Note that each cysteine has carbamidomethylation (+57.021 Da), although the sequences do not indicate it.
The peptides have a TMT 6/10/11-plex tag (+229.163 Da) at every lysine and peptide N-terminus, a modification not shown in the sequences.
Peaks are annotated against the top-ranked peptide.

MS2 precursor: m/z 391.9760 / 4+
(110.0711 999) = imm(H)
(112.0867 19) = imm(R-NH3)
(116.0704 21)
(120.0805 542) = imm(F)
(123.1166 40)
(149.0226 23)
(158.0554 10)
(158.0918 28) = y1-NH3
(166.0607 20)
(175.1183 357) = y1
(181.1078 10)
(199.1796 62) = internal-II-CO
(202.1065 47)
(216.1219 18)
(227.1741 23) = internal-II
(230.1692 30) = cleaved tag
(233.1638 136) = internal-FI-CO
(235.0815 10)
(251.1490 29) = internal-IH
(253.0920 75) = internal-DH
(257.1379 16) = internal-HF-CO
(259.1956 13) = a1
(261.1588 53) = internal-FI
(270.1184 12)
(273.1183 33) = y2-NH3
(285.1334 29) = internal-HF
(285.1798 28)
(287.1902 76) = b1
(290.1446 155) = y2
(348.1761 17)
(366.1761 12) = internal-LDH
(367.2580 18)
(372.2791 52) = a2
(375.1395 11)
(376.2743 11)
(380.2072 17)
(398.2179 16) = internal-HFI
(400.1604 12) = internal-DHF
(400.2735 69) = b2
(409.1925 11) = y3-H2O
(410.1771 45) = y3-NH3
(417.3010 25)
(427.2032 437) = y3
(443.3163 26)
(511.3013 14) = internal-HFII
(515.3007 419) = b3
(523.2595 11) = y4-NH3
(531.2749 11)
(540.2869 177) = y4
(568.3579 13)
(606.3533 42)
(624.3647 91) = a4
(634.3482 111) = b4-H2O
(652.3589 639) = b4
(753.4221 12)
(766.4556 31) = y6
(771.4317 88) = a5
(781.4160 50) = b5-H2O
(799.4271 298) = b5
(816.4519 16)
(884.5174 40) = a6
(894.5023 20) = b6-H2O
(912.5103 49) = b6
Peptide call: GLDHFIIIHDR
Match confidence: firm
Could also be: -
Mods: only the fixed ones; Chemical formula: C69[13C]4H114N19[15N]O18; Monoisotopic mass: 1563.8725 Da; Explained intensity: 92%; Bonds covered: 10 of 10; Protein match: Agmatine deiminase (NEMVEDRAFT_v1g201408, A7RSD4); Observed mass: 1563.875 Da

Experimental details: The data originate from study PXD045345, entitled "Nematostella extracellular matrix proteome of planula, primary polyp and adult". Species of origin: Nematostella vectensis. Sample details: material: decellularized mesoglea (extracellular matrix). The digesting enzyme was trypsin. The data come from Q Exactive.